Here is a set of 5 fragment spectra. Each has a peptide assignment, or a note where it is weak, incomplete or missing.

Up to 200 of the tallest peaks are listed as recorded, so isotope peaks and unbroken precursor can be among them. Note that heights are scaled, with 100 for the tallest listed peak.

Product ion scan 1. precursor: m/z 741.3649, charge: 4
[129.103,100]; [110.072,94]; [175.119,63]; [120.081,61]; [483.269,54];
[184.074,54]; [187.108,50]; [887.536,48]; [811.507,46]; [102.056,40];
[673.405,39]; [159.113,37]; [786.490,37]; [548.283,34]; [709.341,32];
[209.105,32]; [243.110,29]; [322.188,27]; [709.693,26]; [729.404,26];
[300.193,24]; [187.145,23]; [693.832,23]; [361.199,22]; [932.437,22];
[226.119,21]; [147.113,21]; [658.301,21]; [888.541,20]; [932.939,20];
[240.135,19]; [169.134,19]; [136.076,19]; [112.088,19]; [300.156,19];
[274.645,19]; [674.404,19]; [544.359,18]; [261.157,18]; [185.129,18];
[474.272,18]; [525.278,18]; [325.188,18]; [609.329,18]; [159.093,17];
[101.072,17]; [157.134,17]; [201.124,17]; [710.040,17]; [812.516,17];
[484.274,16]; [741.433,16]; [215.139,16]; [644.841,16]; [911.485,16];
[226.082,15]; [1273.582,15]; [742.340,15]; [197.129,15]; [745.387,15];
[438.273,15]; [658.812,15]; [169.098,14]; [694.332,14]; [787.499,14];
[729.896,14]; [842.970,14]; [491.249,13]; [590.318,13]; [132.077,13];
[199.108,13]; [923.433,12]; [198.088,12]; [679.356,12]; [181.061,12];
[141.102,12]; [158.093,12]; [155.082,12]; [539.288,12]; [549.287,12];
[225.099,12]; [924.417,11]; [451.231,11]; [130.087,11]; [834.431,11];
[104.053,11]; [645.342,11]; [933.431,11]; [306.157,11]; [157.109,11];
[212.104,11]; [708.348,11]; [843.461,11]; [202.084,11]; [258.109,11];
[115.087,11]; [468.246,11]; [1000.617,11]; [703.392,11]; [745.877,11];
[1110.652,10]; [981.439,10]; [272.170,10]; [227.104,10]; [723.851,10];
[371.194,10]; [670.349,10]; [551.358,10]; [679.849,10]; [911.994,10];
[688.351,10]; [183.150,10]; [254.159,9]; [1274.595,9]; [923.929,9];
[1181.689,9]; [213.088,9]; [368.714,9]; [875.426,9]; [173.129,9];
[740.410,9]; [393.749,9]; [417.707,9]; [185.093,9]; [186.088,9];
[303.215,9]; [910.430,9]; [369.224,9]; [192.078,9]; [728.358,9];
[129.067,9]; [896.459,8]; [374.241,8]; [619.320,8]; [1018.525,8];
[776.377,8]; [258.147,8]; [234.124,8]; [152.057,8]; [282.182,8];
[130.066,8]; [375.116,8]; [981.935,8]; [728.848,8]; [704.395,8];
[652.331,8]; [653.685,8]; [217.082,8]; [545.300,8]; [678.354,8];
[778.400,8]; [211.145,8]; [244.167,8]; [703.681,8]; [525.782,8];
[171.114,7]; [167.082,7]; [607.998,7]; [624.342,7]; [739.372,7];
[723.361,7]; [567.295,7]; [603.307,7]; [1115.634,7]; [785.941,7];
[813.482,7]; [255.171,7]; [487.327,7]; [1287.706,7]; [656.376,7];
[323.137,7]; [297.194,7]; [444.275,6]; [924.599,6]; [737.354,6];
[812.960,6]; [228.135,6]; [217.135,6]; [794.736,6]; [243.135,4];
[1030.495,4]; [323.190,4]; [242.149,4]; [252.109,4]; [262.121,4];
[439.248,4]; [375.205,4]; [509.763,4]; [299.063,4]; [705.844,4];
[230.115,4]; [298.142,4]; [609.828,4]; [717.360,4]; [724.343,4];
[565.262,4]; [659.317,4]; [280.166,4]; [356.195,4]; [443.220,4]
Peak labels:
  147.113 y1
  303.215 y2
  544.359 y4
  673.405 y5
  786.490 y6
  393.749 y6^2+
  887.536 y7
  444.275 y7^2+
  1000.617 y8
  1115.634 y9
  1287.706 y11
  417.707 b7^2+
  693.832 b13^2+
  737.354 b14^2+
  981.439 b19^2+
  1273.582 b24^2+
  129.103 y1-H2O
  130.087 y1-NH3
  656.376 y5-NH3
  679.356 y12-NH3^2+
  120.081 b2-NH3^2+
  483.269 b5-H3PO4
  368.714 b7-H3PO4^2+
  525.278 b10-H3PO4^2+
  565.262 b10-H2O^2+
  609.329 b12-H3PO4^2+
  644.841 b13-H3PO4^2+
  688.351 b14-H3PO4^2+
  745.387 b15-H3PO4^2+
  932.437 b19-H3PO4^2+
  212.104 internal-AAS-H2O
  230.115 internal-AAS
  240.135 internal-PAA
  258.147 internal-VGT
  371.194 internal-IEQ
  375.116 internal-SGDD
  567.295 internal-PRPES
  101.072 Imm-Q
  102.056 Imm-E
  112.088 Imm-R-NH3
  484.274 b5-H3PO4 isotope
  525.782 b10-H3PO4^2+ isotope
  609.828 b12-H3PO4^2+ isotope
  645.342 b13-H3PO4^2+ isotope
  674.404 y5 isotope
  694.332 b13^2+ isotope
  787.499 y6 isotope
  888.541 y7 isotope
  932.939 b19-H3PO4^2+ isotope
  981.935 b19^2+ isotope
Assignment: RVGTS(+79.97)PRPESPAASNSGDDLTIEQLRK isolated at M+1 (likely); RVGT(+79.97)SPRPESPAASNSGDDLTIEQLRK isolated at M+1 (unlikely); RVGTSPRPES(+79.97)PAASNSGDDLTIEQLRK isolated at M+1 (unlikely)
The peaks do not settle the modification site.

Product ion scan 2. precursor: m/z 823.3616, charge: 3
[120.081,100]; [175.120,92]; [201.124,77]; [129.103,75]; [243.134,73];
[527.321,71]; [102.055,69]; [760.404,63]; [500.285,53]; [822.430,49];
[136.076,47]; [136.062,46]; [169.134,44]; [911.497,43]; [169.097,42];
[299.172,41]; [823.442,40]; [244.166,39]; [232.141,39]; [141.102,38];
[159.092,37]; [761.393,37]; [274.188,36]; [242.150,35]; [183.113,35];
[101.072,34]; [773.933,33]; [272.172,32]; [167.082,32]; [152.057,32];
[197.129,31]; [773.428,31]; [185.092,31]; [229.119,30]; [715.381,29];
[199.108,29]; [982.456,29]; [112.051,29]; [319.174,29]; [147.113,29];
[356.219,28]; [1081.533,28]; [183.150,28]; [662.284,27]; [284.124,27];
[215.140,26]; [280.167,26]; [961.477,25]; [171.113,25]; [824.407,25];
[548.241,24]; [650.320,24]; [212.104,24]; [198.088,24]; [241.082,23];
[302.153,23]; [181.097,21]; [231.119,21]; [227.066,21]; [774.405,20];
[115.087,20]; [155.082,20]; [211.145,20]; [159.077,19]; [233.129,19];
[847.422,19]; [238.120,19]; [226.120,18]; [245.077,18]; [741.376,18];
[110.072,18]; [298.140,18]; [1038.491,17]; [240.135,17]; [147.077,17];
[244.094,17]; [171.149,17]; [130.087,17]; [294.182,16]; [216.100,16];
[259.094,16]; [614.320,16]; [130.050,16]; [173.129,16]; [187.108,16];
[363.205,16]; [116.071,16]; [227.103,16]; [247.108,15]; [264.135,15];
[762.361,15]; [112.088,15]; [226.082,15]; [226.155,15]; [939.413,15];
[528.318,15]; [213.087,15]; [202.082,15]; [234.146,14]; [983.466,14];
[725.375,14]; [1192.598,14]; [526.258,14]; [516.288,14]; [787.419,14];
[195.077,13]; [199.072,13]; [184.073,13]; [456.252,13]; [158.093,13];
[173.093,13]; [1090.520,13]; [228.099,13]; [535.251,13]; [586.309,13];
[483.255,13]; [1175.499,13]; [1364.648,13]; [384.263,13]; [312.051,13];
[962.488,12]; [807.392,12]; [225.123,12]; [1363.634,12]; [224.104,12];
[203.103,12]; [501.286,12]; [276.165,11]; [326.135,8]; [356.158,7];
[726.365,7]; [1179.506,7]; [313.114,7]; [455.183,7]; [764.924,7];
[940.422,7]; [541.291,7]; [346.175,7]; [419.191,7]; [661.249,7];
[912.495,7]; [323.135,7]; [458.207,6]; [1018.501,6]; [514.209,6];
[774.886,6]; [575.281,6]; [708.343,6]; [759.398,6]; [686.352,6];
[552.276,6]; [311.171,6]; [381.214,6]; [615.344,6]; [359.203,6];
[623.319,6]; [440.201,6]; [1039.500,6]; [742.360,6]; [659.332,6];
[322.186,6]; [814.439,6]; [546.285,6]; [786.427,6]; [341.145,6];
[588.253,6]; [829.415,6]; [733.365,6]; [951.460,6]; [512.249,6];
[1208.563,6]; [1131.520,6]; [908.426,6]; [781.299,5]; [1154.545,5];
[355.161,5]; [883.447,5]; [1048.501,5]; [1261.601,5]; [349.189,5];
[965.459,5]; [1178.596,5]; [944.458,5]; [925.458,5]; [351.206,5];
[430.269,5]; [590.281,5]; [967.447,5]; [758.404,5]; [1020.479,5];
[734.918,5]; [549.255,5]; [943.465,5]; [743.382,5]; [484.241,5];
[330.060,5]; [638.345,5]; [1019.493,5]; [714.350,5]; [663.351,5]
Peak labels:
  175.120 y1
  232.141 y2
  548.241 y6
  662.284 y7
  961.477 y10
  1018.501 y11
  199.108 b2
  762.361 b7
  158.093 y1-NH3
  323.135 y7-NH3^2+
  943.465 y10-H2O
  944.458 y10-NH3
  181.097 b2-H2O
  1020.479 b9-NH3
  171.113 a2
  101.072 Imm-Q
  112.088 Imm-R-NH3
  120.081 Imm-F
  136.076 Imm-Y
  962.488 y10 isotope
Assignment: TPTTPTYQFSGS(+79.97)TGSLVNGSGDGR isolated at M+1 (unlikely); TPTT(+79.97)PTYQFSGSTGSLVNGSGDGR isolated at M+1 (unlikely); TPTTPTYQFS(+79.97)GSTGSLVNGSGDGR isolated at M+1 (unlikely); TPTTPTYQFSGST(+79.97)GSLVNGSGDGR isolated at M+1 (unlikely)
The peaks do not settle the modification site.

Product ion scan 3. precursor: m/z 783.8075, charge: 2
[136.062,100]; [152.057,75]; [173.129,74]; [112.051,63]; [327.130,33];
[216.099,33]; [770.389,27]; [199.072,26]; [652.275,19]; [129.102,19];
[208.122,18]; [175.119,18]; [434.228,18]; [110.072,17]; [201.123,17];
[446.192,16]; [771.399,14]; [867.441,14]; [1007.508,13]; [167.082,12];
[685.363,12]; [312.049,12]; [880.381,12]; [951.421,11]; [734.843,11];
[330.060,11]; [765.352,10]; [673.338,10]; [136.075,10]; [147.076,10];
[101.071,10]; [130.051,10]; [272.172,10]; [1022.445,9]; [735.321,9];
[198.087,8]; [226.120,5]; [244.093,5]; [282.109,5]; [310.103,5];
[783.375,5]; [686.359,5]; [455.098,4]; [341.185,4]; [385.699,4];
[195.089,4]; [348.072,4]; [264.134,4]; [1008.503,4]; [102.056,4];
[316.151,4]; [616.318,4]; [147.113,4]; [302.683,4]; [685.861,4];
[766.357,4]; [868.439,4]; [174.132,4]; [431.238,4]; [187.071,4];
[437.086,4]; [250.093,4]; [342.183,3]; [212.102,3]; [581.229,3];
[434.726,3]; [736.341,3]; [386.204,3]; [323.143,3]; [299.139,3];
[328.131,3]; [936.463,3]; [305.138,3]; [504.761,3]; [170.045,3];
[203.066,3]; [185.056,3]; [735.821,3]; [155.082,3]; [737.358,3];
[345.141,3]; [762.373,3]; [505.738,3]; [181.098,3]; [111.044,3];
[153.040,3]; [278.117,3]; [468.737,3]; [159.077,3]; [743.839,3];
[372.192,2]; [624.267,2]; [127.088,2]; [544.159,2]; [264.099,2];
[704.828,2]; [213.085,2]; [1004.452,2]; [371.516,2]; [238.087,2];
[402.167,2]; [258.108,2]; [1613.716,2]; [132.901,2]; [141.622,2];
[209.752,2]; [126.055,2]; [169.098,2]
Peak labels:
  147.076 y1
  544.159 y4
  195.089 b2
  323.143 b3
  581.229 b5
  652.275 b6
  765.352 b7
  880.381 b8
  951.421 b9
  1022.445 b10
  130.051 y1-NH3
  216.099 y2-H3PO4
  345.141 y3-H3PO4
  446.192 y4-H3PO4
  305.138 b3-H2O
  1004.452 b10-H2O
  737.358 a7
  101.071 Imm-Q
  102.056 Imm-E
  110.072 Imm-H
  766.357 b7 isotope
Assignment: HGQEEAIDAATES(+79.97)Q isolated at M+1 (likely); HGQEEAIDAAT(+79.97)ESQ isolated at M+1 (unlikely)
The peaks do not settle the modification site.

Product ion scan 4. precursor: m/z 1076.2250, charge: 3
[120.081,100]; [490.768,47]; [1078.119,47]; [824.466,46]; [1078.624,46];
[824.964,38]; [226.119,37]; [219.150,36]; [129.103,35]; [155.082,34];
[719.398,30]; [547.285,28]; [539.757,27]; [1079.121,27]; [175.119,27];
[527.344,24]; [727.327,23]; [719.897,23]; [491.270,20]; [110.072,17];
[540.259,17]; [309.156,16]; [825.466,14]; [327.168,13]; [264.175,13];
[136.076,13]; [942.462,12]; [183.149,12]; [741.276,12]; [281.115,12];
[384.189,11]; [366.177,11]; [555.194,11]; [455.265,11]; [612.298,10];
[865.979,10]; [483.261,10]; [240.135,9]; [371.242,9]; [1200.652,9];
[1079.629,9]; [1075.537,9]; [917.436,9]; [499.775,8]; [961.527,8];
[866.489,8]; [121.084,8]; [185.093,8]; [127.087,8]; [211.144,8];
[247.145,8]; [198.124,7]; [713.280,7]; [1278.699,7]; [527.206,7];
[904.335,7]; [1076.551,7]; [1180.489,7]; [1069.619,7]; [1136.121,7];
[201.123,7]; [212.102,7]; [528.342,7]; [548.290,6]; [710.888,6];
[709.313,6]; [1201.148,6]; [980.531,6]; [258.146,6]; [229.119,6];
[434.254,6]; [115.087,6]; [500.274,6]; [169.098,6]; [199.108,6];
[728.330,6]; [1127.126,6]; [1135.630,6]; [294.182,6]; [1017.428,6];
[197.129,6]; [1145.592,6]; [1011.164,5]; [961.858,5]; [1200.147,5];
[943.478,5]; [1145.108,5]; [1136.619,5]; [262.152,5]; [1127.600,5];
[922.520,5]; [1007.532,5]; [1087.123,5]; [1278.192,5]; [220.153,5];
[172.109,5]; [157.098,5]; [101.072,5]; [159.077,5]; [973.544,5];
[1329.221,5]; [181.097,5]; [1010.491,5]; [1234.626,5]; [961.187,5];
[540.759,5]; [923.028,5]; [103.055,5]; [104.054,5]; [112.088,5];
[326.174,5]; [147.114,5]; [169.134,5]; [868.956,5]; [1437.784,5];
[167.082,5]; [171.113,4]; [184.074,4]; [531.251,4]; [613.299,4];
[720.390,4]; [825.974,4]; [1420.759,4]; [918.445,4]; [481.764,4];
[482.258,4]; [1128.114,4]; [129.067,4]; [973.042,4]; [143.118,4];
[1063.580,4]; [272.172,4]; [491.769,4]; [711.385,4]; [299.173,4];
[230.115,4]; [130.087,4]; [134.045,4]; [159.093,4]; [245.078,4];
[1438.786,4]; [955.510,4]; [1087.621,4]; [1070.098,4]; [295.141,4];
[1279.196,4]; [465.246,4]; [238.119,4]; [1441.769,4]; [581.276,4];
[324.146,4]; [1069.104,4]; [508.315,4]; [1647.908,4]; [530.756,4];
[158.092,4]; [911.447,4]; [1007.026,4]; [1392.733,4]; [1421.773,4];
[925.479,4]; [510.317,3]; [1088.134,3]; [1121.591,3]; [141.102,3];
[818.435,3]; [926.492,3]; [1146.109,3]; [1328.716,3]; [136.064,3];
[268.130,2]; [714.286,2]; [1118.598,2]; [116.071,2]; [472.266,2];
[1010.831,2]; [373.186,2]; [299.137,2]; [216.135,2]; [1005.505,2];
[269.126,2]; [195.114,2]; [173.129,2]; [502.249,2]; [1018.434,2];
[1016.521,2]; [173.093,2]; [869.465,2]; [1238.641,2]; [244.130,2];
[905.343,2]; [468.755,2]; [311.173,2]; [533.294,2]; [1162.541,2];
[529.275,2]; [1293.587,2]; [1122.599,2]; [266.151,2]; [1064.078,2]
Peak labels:
  175.119 y1
  371.242 y3
  527.344 y4
  264.175 y4^2+
  1437.784 y14
  719.398 y14^2+
  824.466 y16^2+
  247.145 b2
  158.092 y1-NH3
  510.317 y4-NH3
  1420.759 y14-NH3
  710.888 y14-NH3^2+
  865.979 y17-H3PO4^2+
  922.520 y18-H3PO4^2+
  973.042 y19-H3PO4^2+
  1078.119 y21-H3PO4^2+
  1118.598 y21-NH3^2+
  1135.630 y22-H3PO4^2+
  1200.147 y23-H3PO4^2+
  1278.192 y25-H3PO4^2+
  1328.716 y26-H3PO4^2+
  219.150 a2
  212.102 internal-GGP
  226.119 internal-PGA
  230.115 internal-GAT
  240.135 internal-TGV-H2O
  258.146 internal-TGV
  299.137 internal-PSGG
  311.173 internal-GGPV
  326.174 internal-DPL
  327.168 internal-PGAT
  373.186 internal-TDR
  384.189 internal-PGATG
  483.261 internal-PGATGV
  112.088 Imm-R-NH3
  120.081 Imm-F
  121.084 Imm-F isotope
  220.153 a2 isotope
  711.385 y14-NH3^2+ isotope
  719.897 y14^2+ isotope
  824.964 y16^2+ isotope
  825.466 y16^2+ 2nd isotope
  825.974 y16^2+ 3rd isotope
  923.028 y18-H3PO4^2+ isotope
  973.544 y19-H3PO4^2+ isotope
  1078.624 y21-H3PO4^2+ isotope
  1079.121 y21-H3PO4^2+ 2nd isotope
  1079.629 y21-H3PO4^2+ 3rd isotope
  1200.652 y23-H3PO4^2+ isotope
  1201.148 y23-H3PO4^2+ 2nd isotope
  1278.699 y25-H3PO4^2+ isotope
  1279.196 y25-H3PO4^2+ 2nd isotope
  1329.221 y26-H3PO4^2+ isotope
  1421.773 y14-NH3 isotope
  1438.786 y14 isotope
Assignment: FVPGATGVEDPLTLT(+79.97)PIPSGGPVSLTDRPVR isolated at M+1 (probable)

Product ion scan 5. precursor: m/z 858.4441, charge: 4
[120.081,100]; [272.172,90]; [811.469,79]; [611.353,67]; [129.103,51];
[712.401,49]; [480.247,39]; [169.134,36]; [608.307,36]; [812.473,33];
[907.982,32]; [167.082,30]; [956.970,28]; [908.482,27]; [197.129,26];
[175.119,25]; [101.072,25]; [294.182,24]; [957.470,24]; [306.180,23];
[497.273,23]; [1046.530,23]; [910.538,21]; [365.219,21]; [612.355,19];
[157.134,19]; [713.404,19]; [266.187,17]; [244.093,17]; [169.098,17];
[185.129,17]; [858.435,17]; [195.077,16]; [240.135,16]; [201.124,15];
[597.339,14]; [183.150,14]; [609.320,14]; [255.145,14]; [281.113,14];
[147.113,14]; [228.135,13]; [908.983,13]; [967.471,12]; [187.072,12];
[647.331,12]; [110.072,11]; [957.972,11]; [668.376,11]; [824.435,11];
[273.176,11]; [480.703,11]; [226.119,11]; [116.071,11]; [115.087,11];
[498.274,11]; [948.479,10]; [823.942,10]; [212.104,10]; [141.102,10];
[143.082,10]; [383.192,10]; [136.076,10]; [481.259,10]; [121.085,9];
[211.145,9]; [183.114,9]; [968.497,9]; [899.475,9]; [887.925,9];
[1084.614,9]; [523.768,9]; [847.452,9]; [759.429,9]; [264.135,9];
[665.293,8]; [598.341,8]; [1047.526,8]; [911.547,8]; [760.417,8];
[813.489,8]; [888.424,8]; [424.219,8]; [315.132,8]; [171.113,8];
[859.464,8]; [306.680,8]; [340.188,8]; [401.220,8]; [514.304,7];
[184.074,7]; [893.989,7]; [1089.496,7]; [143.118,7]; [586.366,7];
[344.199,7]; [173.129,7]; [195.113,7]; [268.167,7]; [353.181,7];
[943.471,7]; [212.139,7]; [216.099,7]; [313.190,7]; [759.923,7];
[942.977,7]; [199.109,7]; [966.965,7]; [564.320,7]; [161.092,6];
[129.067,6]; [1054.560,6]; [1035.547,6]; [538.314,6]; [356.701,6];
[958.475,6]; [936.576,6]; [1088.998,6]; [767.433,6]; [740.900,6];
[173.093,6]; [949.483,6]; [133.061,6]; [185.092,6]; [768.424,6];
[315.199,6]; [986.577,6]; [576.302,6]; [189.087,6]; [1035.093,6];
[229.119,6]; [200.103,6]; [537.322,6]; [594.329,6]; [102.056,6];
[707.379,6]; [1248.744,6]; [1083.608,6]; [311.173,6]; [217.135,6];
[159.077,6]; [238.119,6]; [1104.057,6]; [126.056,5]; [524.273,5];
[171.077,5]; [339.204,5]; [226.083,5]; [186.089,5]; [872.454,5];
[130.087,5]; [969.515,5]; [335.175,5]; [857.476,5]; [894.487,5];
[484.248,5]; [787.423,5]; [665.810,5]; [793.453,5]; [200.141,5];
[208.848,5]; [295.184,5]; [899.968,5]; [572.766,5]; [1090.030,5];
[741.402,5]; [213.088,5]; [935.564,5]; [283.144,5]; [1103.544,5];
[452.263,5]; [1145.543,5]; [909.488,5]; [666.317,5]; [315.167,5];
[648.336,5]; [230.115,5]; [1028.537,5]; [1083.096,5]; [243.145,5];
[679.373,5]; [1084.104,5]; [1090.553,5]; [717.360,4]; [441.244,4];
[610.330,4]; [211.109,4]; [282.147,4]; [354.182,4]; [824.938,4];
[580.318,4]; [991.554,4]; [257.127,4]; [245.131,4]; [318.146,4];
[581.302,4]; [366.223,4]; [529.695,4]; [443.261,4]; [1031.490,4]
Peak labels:
  175.119 y1
  272.172 y2
  401.220 y3
  514.304 y4
  611.353 y5
  306.180 y5^2+
  712.401 y6
  356.701 y6^2+
  811.469 y7
  910.538 y8
  759.429 y14^2+
  243.145 b2
  956.970 b17^2+
  255.145 y2-NH3
  497.273 y4-NH3
  594.329 y5-NH3
  793.453 y7-H2O
  226.119 b2-NH3
  441.244 b8-H3PO4^2+
  823.942 b15-H3PO4^2+
  907.982 b17-H3PO4^2+
  1054.560 b20-H3PO4^2+
  264.135 internal-PSP-H2O
  268.167 internal-PVA
  282.147 internal-PSP
  294.182 internal-PPV
  315.132 internal-ADQ
  340.188 internal-PIE
  353.181 internal-APSP
  365.219 internal-APPV
  383.192 internal-PVAD
  480.247 internal-PPVAD
  608.307 internal-PPVADQ
  101.072 Imm-Q
  102.056 Imm-E
  273.176 y2 isotope
  295.184 internal-PPV isotope
  306.680 y5^2+ isotope
  366.223 internal-APPV isotope
  498.274 y4-NH3 isotope
  612.355 y5 isotope
  713.404 y6 isotope
  812.473 y7 isotope
  908.482 b17-H3PO4^2+ isotope
  908.983 b17-H3PO4^2+ 2nd isotope
  909.488 b17-H3PO4^2+ 3rd isotope
  911.547 y8 isotope
  957.470 b17^2+ isotope
  957.972 b17^2+ 2nd isotope
  958.475 b17^2+ 3rd isotope
Assignment: KNS(+79.97)ILTQNEPQRAPSPAPPVADQVVTPIEPR isolated at M+1 (possible); KNSILT(+79.97)QNEPQRAPSPAPPVADQVVTPIEPR isolated at M+1 (unlikely); KNSILTQNEPQRAPS(+79.97)PAPPVADQVVTPIEPR isolated at M+1 (unlikely)
The peaks do not settle the modification site.

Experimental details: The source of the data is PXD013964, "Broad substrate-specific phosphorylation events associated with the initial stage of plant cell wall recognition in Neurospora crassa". Source organism: Neurospora crassa. The protease here was trypsin. Note that the instrument was Q Exactive.